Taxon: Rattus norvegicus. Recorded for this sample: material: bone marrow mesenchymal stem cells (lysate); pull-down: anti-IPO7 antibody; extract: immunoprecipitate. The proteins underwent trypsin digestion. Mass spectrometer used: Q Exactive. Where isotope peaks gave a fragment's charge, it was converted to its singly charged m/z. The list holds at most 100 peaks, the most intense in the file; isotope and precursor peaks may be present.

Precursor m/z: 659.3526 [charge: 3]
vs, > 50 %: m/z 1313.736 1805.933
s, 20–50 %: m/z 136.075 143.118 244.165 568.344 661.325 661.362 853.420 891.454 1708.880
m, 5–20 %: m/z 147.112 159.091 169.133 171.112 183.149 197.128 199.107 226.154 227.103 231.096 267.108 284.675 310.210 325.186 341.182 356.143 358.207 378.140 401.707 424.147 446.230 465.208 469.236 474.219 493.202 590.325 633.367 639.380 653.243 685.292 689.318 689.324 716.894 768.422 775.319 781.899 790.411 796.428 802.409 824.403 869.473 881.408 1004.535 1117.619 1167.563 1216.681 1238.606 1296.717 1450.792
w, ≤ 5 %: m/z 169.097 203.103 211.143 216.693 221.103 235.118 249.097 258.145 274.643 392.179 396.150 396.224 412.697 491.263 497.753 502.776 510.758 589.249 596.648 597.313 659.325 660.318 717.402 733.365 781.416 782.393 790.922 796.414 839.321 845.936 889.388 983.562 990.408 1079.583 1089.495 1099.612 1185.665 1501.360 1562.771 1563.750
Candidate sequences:
1) VAPEEHPVLLTEAPLNPK + a sodium ion in place of a proton (+21.982 Da) (site open)	90%
Annotation: 1313.74 is y_12 | 1805.93 is y_16 | 244.17 is y_2 | 143.12 is a_2 | 891.45 is y_8 | 1708.88 is y_15 | 568.34 is y_5 | 790.41 is y_7 | 1117.62 is y_10 | 493.20 is internal-PEEH | 1004.54 is y_9 | 227.10 is internal-PE | 267.11 is internal-EH | 171.11 is b_2 | 356.14 is internal-PEE | 1450.79 is y_13 | 325.19 is internal-PLN | 639.38 is y_6 | 358.21 is y_3 | 199.11 is internal-PE-CO | 689.32 is internal-PEEHPV | 147.11 is y_1 | 716.89 is y_13-H2O++ | 197.13 is internal-PV | 169.13 is internal-PV-CO | 284.68 is y_5++ | 183.15 is internal-PL-CO | 310.21 is internal-PVL | 226.15 is y_2-H2O | 446.23 is y_8++ | 1296.72 is y_12-NH3 | 341.18 is y_3-NH3 | 1216.68 is y_11 | 378.14 is internal-EEH-H2O | 249.10 is internal-EH-H2O | 235.12 is internal-HP | 717.40 is y_13-H2O++ isotope | 211.14 is internal-PL | 396.15 is internal-EEH | 781.42 is y_14-H2O++ | 396.22 is internal-APLN | 502.78 is y_9++ | 169.10 is internal-AP | 845.94 is y_15-H2O++ | 1099.61 is y_10-H2O